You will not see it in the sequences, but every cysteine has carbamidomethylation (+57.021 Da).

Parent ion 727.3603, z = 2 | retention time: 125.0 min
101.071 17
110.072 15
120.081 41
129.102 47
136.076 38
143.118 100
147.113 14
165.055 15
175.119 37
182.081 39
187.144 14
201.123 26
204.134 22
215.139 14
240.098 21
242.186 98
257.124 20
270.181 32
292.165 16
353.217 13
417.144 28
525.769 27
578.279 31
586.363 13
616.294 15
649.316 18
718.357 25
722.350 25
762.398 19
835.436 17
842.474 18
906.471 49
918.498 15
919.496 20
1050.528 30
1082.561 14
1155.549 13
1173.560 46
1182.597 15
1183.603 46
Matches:
1) QQFPGM(ox)YPTLAGK (confidence 0.70)
2) QQFP(ox)GMYPTLAGK (confidence 0.05)
The site of the modification is ambiguous.
Precursor neutral mass: 1452.706 Da
What each peak is (top candidate): 101.071 -> a(1)+, 120.081 -> imm F, 129.102 -> y(1)-H2O+, 136.076 -> imm Y, 147.113 -> y(1)+, 204.134 -> y(2)+, 240.098 -> b(2)-NH3+, 257.124 -> b(2)+, 525.769 -> y(10)++, 718.357 -> prec-H2O++, 1050.528 -> y(10)+

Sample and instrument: Recorded for this sample: organism: Synechococcus; treatment: cyanophage infection. The proteins underwent trypsin digestion. The spectra come from Q Exactive, and fragmentation was by HCD.